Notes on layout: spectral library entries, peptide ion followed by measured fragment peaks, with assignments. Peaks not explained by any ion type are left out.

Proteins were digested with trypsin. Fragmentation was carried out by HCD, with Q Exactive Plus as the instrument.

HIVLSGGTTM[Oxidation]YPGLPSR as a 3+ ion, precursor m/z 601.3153
[110.072,26] "immonium H"
[136.076,39] "immonium Y"
[155.081,7] "internal PG"
[173.128,15] "internal LS-28"
[175.119,15] "y1"
[201.123,11] "internal LS"
[223.156,22] "a2"
[251.150,19] "b2"
[313.684,15] "y6(2+)"
[332.208,7] "b3-18"
[342.176,6] "y3-17"
[350.219,17] "b3"
[359.204,22] "y3"
[463.302,7] "b4"
[529.310,17] "y5"
[626.362,100] "y6"
[664.380,6] "b7"
[747.411,7] "b8-18"
[765.428,5] "b8"
[789.425,24] "y7"
[848.463,10] "b9-18"
[872.467,5] "y8-64"
[1013.509,7] "b10"
P(correct): 99%